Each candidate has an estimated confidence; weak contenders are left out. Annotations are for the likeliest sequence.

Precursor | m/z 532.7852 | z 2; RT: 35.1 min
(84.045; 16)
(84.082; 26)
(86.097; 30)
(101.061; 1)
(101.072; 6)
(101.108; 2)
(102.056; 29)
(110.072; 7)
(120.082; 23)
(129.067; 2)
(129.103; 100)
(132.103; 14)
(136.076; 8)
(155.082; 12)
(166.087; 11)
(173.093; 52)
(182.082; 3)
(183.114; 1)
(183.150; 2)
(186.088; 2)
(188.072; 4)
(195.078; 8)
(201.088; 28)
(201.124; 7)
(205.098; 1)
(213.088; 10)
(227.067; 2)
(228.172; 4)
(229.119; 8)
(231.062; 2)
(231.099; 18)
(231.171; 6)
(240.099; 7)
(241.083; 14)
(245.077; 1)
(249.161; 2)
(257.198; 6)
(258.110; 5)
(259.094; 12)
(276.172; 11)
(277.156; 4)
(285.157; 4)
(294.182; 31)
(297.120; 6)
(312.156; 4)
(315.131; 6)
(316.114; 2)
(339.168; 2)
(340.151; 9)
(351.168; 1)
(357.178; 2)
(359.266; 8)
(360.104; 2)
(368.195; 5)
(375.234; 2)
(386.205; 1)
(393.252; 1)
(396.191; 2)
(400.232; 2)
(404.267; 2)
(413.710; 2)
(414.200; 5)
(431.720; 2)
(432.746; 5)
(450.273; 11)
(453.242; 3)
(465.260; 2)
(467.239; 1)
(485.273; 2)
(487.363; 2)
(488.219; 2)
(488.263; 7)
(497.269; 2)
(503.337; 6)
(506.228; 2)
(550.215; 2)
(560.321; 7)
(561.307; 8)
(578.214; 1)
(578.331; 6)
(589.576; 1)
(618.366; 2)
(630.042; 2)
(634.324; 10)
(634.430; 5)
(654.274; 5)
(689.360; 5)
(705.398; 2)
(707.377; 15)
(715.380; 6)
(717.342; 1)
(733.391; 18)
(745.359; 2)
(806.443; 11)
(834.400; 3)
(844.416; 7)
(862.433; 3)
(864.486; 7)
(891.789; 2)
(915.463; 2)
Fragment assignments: {"y(1)": 132.10, "y(2)": 231.17, "y(3)": 359.27, "y(4)": 487.36, "y(5)": 634.43, "y(6) 2+": 375.23, "y(7)": 864.49, "y(7) 2+": 432.75, "y(8) 2+": 497.27, "b(2)": 201.09, "b(3)": 316.11, "b(5)": 578.21, "b(7)": 834.40, "b(8) 2+": 467.24, "y(8)-H2O 2+": 488.26, "b(8)-H2O": 915.46, "a(2)": 173.09, "a(5)": 550.22, "internal EDD": 360.10, "internal FKK": 404.27, "internal FKKV": 503.34, "internal DDFK": 506.23, "immonium E-H2O": 84.05, "immonium K-NH3": 84.08, "immonium L/I": 86.10, "immonium K": 101.11, "immonium E": 102.06, "immonium F": 120.08}
Candidate: AEDDFKKVL
Posterior probability: 99%
Elemental formula: C48H77N11O16
Calculated monoisotopic mass: 1063.5550 Da
Mass error: +0.8 ppm
Share of listed intensity explained: 36%
Backbone bonds with an ion: 8 of 8
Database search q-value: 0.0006
From protein: DnaJ homolog subfamily C member 3 (DNAJC3, Q13217)
Position in protein: 124-132
Measured neutral mass: 1063.556 Da

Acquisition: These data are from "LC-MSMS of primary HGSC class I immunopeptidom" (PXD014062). The sample derives from Homo sapiens. Tumor homogenized in CHAPS lysis buffer; MHC class I peptides immunoprecipitated with W6/32 antibody beads, dried; nano-LC C18 56-min gradient on Q Exactive HF, data-dependent top-20 MS/MS. Recorded for this sample: material: ovarian tumor tissue; clinical group: high-grade serous ovarian carcinoma; extract: MHC class I immunoprecipitated peptides (W6/32). No protease digestion was performed before the peptides were measured. Note that the instrument was Q Exactive HF.